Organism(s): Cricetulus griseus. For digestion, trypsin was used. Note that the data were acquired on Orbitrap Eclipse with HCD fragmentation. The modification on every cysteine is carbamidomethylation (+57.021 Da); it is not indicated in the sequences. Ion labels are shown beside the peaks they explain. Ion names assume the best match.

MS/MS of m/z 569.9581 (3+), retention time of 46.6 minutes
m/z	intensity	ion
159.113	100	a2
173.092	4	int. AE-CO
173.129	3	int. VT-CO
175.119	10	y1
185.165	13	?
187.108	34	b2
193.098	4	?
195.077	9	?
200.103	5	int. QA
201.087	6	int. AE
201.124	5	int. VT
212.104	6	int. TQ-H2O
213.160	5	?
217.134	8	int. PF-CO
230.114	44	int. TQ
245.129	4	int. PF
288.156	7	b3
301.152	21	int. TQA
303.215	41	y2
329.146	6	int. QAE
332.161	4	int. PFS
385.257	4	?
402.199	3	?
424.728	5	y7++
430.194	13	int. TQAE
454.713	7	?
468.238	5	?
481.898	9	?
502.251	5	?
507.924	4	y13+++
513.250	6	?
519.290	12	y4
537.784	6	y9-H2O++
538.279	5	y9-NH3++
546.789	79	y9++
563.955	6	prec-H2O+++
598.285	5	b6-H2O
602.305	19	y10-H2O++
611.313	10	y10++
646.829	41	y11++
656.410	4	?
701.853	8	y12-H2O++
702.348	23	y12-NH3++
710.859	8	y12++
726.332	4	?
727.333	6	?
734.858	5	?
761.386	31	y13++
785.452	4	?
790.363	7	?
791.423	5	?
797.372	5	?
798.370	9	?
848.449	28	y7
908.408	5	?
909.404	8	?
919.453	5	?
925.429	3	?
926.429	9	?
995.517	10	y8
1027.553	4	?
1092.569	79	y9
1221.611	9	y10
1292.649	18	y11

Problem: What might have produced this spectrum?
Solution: SVTQAEPFSLETDKR
P(correct): 0.99